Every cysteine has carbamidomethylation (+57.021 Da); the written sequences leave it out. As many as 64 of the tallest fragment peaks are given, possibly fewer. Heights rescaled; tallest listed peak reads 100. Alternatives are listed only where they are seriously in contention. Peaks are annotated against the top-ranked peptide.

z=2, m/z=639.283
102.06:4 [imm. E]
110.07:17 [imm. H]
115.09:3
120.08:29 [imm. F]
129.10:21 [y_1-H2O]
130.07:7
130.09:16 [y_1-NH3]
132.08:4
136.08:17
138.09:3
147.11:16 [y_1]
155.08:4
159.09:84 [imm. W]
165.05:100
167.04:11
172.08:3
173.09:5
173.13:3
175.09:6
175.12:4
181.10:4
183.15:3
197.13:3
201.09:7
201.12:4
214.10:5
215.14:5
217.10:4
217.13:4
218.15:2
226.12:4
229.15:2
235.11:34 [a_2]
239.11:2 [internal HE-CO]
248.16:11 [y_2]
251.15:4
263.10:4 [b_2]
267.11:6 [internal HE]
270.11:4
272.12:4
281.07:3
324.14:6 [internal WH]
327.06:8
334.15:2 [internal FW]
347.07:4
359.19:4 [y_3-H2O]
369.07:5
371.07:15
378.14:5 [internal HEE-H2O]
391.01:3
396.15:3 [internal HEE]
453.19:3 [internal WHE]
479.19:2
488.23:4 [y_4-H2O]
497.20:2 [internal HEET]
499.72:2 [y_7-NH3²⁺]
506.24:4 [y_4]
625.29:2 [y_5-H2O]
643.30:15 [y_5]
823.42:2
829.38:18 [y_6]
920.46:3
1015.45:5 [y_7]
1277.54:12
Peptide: DFWWHEETK
Confidence: high, 99%
Mods: none; Elemental formula: C61H76N14O17; Theoretical neutral mass: 1276.5513 Da; Intensity explained: 53%; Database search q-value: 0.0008; Source protein: Acetyl-coenzyme A synthetase (DASC09_024030, A0AAV5QJX0); Location: 248-256; Observed mass: 1276.551 Da; Order not shown by the fragments: D1-F2

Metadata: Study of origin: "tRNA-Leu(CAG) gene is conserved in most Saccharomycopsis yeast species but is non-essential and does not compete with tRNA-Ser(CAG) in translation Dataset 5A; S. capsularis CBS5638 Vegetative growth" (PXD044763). Species sampled: Saccharomycopsis capsularis. Recorded for this sample: strain: CBS5638; material: cells; time: 3 days (vegetative growth); medium: YPD agar. Digestion was done with trypsin. Data acquired on Q Exactive. The peak lists were processed by MaxQuant, which moves fragments of known charge to their 1+ m/z.